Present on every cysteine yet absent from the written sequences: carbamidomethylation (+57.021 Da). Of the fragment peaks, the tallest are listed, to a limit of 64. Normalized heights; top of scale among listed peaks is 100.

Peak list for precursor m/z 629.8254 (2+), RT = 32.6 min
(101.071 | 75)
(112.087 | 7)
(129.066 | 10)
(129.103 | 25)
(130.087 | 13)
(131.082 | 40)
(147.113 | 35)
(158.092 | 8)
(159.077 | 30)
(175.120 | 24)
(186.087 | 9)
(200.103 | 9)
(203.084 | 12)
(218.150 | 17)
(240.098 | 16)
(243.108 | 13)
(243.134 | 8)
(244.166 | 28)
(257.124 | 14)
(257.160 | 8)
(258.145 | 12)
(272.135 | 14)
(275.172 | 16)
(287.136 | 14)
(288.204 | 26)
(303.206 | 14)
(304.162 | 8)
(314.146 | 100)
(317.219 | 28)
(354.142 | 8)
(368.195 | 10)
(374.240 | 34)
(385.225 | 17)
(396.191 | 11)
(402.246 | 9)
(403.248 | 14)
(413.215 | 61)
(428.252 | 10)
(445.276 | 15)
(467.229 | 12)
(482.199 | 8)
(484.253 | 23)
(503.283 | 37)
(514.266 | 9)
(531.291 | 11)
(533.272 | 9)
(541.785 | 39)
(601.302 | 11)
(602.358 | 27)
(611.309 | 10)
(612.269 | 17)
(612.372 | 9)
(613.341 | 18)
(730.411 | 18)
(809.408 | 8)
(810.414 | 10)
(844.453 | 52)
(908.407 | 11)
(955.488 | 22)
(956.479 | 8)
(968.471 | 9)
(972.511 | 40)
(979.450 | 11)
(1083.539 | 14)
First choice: SAQQNQVEAGVK [near certain, 99%]
Modified residues: none
Share of listed intensity explained: 40%
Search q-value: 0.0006
Protein's organism: Gallus gallus
Assigned peaks: 101.071 (imm Q), 129.103 (y1-H2O), 130.087 (y1-NH3), 131.082 (a2), 147.113 (y1), 159.077 (b2), 287.136 (b3), 303.206 (y3), 374.240 (y4), 503.283 (y5), 541.785 (y10-H2O^2+), 730.411 (y7), 844.453 (y8), 955.488 (y9-NH3), 972.511 (y9), 1083.539 (y10-NH3)

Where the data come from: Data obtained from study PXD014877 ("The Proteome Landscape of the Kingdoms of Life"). Recorded for this sample: organism: Gallus gallus; fraction: high-pH fraction 7. Proteolytic enzyme: trypsin. Spectra from Q Exactive, fragmentation method HCD.